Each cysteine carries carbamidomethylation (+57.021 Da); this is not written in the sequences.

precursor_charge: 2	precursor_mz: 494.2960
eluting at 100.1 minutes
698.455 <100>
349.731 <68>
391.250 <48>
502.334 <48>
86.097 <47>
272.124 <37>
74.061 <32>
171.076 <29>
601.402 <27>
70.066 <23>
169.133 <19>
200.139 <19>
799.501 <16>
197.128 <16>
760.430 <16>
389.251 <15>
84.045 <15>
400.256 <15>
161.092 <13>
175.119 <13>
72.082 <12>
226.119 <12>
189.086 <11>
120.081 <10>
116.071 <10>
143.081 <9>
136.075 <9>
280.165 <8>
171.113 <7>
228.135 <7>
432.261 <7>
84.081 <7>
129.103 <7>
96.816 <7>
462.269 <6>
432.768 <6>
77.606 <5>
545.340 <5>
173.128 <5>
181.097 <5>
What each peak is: 175.119 (y1); 389.251 (y3); 502.334 (y4); 601.402 (y5); 698.455 (y6); 349.731 (y6++); 799.501 (y7); 400.256 (y7++); 189.086 (b2); 391.250 (y7-H2O++); 171.076 (b2-H2O); 272.124 (b3-H2O); 161.092 (a2); 169.133 (int. PV-CO); 197.128 (int. PV); 70.066 (imm P); 72.082 (imm V); 74.061 (imm T); 86.097 (imm L/I)
Best match: STTPVITLR - 99%
Calculated mass: 986.5760 Da | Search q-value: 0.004 | Cleavage: one end was not made by the enzyme | Order taken from the database: S1-T2, T7-L8

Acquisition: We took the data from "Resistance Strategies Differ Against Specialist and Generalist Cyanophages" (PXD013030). Sample conditions: organism: Synechococcus; treatment: cyanophage infection. Proteolysis was carried out with trypsin. Acquired on Q Exactive with HCD.